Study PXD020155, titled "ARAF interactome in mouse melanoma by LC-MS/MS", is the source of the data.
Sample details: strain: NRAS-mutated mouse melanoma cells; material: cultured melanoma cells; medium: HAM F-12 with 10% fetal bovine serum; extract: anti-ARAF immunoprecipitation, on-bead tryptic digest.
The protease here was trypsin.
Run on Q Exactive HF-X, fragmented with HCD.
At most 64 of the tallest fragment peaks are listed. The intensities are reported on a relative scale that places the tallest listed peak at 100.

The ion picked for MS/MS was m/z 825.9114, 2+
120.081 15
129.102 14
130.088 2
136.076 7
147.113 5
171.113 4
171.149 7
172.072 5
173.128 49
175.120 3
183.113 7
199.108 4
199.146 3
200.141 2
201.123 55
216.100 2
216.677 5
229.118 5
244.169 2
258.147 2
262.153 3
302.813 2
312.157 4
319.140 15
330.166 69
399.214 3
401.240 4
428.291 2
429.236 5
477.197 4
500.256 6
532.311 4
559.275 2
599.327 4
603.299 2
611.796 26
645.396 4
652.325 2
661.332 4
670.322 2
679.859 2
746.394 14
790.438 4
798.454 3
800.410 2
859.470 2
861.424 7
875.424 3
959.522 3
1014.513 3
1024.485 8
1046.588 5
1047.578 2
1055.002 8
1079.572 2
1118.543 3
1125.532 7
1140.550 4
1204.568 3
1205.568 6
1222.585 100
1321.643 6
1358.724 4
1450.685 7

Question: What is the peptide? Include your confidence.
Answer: TVEVPTYDFVTHSR
Certainty: confident

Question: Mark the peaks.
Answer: 175.12 -> y1 +R, 262.15 -> y2 +S, 399.21 -> y3 +H, 500.26 -> y4 +T, 599.33 -> y5 +V, 746.39 -> y6 +F, 861.42 -> y7 +D, 1024.49 -> y8 +Y, 1125.53 -> y9 +T, 1222.59 -> y10 +P, 611.80 -> y10 2+, 1321.64 -> y11 +V, 661.33 -> y11 2+, 1450.69 -> y12 +E, 201.12 -> b2 +TV, 330.17 -> b3 +E, 429.24 -> b4 +V, 1204.57 -> y10-H2O, 1205.57 -> y10-NH3, 652.33 -> y11-H2O 2+, 183.11 -> b2-H2O, 312.16 -> b3-H2O, 173.13 -> a2, 401.24 -> a4, 171.11 -> internal PT-CO, 199.11 -> internal PT, 229.12 -> internal VE, 477.20 -> internal PTYD, 120.08 -> imm. F, 136.08 -> imm. Y
Apparently also in the isolation window: NGFIQSLKDDPSQSTNVLGEAKK/3 at m/z 826.09, with 147.11 -> y1, 172.07 -> b2, 319.14 -> b3, 532.31 -> y5, 645.40 -> y6, 1046.59 -> y10, 1118.54 -> b10, 1358.72 -> y13